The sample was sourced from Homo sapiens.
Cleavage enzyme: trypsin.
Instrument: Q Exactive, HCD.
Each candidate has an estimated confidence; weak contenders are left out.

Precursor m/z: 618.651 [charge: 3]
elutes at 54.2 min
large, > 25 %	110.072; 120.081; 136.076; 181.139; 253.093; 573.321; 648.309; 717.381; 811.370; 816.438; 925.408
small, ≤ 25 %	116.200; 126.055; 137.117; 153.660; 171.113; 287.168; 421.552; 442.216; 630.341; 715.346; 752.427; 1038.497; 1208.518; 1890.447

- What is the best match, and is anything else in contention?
  DHPALNYNIVSGPPSHK(+8.01), probability 99%

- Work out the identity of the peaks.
  H immonium (110.072), Y immonium (136.076), y1-18 (137.117), b2 (253.093), y5(2+) (287.168), y5 (573.321), y6 (630.341), b6 (648.309), y7 (717.381), b7 (811.370), y8 (816.438), b8 (925.408), b9 (1038.497)